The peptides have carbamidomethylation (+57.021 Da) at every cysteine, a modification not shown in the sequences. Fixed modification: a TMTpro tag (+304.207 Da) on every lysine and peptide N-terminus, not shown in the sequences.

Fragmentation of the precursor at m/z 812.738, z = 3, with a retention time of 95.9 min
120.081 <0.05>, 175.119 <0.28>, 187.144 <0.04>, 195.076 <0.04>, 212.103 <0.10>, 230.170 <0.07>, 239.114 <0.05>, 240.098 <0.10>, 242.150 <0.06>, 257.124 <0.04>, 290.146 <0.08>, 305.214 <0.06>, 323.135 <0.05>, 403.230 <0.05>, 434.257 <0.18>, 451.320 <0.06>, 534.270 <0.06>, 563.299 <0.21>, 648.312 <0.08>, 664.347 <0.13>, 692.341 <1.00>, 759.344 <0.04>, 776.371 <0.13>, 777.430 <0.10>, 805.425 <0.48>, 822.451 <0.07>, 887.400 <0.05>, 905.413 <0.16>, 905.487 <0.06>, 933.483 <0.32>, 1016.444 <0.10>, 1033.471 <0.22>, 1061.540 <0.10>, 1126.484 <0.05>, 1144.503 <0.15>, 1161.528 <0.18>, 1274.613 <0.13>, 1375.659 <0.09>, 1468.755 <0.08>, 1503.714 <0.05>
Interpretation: EEELQQTLQQEQNMLDR
How sure: very high, 99%
Runners-up: none close
PTMs: only the fixed ones
Calculated monoisotopic mass: 2435.1923 Da
Share of listed intensity explained: 86%
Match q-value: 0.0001
Precursor neutral mass: 2435.192 Da
Stretches of unproven order: none
Labelled peaks:
120.081 <0.05> [n/a], 175.119 <0.28> [y1], 187.144 <0.04> [n/a], 195.076 <0.04> [n/a], 212.103 <0.10> [n/a], 230.170 <0.07> [n/a], 239.114 <0.05> [n/a], 240.098 <0.10> [n/a], 242.150 <0.06> [LQ internal], 257.124 <0.04> [QQ internal], 290.146 <0.08> [y2], 305.214 <0.06> [cleaved tag], 323.135 <0.05> [n/a], 403.230 <0.05> [y3], 434.257 <0.18> [b1], 451.320 <0.06> [n/a], 534.270 <0.06> [y4], 563.299 <0.21> [b2], 648.312 <0.08> [y5], 664.347 <0.13> [a3], 692.341 <1.00> [b3], 759.344 <0.04> [y6-NH3], 776.371 <0.13> [y6], 777.430 <0.10> [a4], 805.425 <0.48> [b4], 822.451 <0.07> [n/a], 887.400 <0.05> [y7-H2O], 905.413 <0.16> [y7], 905.487 <0.06> [a5], 933.483 <0.32> [b5], 1016.444 <0.10> [y8-NH3], 1033.471 <0.22> [y8], 1061.540 <0.10> [b6], 1126.484 <0.05> [n/a], 1144.503 <0.15> [y9-NH3], 1161.528 <0.18> [y9], 1274.613 <0.13> [y10], 1375.659 <0.09> [y11], 1468.755 <0.08> [n/a], 1503.714 <0.05> [y12]

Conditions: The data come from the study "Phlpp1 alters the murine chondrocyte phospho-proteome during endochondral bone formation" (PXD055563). The sample comes from Mus musculus. Digestion protease: trypsin. Measurements were performed with Orbitrap Fusion Lumos as the instrument.